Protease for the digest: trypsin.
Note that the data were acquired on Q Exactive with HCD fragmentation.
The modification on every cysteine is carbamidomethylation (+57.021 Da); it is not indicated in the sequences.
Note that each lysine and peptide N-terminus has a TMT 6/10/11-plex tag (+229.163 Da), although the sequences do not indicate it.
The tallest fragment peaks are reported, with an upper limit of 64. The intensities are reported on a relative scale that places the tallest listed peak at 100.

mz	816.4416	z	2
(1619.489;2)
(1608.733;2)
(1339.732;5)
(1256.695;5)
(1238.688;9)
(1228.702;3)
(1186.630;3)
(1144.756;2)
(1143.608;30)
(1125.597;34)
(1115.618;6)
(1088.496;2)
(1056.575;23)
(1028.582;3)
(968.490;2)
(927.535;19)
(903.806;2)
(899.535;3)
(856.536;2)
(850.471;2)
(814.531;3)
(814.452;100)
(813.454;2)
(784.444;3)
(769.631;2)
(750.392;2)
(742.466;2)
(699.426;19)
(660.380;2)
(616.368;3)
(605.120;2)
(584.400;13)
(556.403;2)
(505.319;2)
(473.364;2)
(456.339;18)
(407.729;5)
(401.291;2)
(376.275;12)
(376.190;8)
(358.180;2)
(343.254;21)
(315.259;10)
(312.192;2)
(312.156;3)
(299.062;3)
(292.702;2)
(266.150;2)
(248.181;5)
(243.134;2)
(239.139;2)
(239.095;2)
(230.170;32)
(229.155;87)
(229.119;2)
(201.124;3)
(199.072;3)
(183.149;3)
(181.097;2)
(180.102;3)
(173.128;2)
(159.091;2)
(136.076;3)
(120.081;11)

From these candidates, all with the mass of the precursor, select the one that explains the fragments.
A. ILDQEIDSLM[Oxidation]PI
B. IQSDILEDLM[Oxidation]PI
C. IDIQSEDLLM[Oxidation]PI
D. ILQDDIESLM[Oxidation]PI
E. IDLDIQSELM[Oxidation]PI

Candidate D: ILQDDIESLM[Oxidation]PI.

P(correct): 0.99
Peak identities:
* 173.13 = internal SL-CO
* 201.12 = internal SL
* 229.12 = internal DI
* 229.16 = y(2)+
* 230.17 = whole tag
* 243.13 = internal IE
* 312.19 = y(3)-CH4SO+
* 315.26 = a(1)+
* 343.25 = b(1)+
* 358.18 = y(3)-H2O+
* 376.19 = y(3)+
* 456.34 = b(2)+
* 556.40 = a(3)+
* 584.40 = b(3)+
* 699.43 = b(4)+
* 784.44 = parent-CH4SO++
* 814.45 = b(5)+
* 899.54 = a(6)+
* 927.54 = b(6)+
* 1028.58 = a(7)+
* 1056.58 = b(7)+
* 1115.62 = a(8)+
* 1125.60 = b(8)-H2O+
* 1143.61 = b(8)+
* 1228.70 = a(9)+
* 1238.69 = b(9)-H2O+
* 1256.70 = b(9)+
* 1339.73 = b(10)-CH4SO+